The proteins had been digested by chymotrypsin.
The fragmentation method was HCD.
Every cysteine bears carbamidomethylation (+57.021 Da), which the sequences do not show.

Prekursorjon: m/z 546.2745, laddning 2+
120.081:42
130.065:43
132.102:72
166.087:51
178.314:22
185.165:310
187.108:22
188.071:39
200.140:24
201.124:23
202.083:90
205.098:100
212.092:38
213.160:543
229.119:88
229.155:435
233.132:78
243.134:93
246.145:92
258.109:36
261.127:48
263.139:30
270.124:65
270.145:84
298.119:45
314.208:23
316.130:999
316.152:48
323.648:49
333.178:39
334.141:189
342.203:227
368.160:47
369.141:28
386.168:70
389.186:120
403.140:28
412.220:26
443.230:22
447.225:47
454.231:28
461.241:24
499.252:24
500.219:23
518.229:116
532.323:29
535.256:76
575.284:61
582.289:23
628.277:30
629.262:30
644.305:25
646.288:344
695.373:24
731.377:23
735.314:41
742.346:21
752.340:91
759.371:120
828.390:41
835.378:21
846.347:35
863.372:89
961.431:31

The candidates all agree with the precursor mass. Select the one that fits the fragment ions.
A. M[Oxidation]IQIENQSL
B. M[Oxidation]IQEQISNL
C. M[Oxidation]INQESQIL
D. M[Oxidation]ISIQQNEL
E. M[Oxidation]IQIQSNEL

B, i.e. M[Oxidation]IQEQISNL.

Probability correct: 0.99
Peak labels: 132.102 [y1], 246.145 [y2], 333.178 [y3], 261.127 [b2], 389.186 [b3], 518.229 [b4], 646.288 [b5], 759.371 [b6], 229.119 [y2-NH3], 316.152 [y3-NH3], 454.231 [b4-CH4SO], 500.219 [b4-H2O], 582.289 [b5-CH4SO], 628.277 [b5-H2O], 629.262 [b5-NH3], 695.373 [b6-CH4SO], 742.346 [b6-NH3], 828.390 [b7-H2O], 233.132 [a2], 731.377 [a6], 368.160 [int(QEQ-H2O)], 386.168 [int(QEQ)], 499.252 [int(IQEQ)]